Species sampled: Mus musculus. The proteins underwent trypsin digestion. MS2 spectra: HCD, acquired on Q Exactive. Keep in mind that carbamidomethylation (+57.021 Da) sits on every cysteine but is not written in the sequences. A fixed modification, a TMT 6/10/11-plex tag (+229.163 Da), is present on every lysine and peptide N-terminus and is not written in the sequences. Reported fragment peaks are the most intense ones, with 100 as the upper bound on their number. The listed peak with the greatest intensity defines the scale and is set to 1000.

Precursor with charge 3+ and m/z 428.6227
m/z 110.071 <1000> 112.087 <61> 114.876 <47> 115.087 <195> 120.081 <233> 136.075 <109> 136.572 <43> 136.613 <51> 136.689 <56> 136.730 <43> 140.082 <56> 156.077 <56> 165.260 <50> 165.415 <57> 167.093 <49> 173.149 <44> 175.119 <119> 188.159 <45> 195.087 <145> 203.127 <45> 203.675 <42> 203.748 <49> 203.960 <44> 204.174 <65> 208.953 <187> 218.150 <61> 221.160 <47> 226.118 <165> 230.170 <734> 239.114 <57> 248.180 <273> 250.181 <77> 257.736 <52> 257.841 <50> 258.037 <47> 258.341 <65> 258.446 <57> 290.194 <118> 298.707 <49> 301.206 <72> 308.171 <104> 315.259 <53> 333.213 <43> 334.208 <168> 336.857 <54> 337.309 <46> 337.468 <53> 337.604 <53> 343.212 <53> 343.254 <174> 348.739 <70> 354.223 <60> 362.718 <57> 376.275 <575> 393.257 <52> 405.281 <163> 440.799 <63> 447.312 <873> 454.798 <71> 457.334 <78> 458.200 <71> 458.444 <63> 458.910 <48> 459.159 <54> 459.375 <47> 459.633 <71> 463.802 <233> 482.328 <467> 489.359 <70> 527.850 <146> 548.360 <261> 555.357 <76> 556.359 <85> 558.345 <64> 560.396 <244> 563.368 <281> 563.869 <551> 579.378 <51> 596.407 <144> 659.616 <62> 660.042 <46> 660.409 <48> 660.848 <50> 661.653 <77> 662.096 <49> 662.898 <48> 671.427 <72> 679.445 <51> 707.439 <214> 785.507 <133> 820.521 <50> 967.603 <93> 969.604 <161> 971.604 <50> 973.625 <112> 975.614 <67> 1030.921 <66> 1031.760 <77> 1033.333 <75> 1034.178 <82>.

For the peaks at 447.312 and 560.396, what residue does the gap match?
The gap amounts to 113.084; the matching residue is leucine or isoleucine (L/I) at residue mass 113.084.

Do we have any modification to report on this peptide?
No modification to report.

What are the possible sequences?
1) IRPQLAK - 99%

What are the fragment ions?
376.275  y1 +K
447.312  y2 +A
560.396  y3 +L
785.507  y5 +PQ
393.257  y5²⁺
343.254  b1 +I
250.181  b2²⁺ +R
596.407  b3 +P
298.707  b3²⁺
454.798  b6²⁺ +QLA
671.427  y4-NH3
482.328  b2-NH3
579.378  b3-NH3
290.194  b3-NH3²⁺
707.439  b4-NH3
354.223  b4-NH3²⁺
820.521  b5-NH3
315.259  a1
112.087  Imm-R-NH3
230.170  intact tag

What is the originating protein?
Kinesin-like protein KIF21A (Kif21a, Q9QXL2), residues 16 to 22.

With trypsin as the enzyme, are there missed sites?
Count: 0.

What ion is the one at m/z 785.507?
The peak at m/z 785.507 comes from y5, that is, the last 5 residues (PQLAK), charge 1+.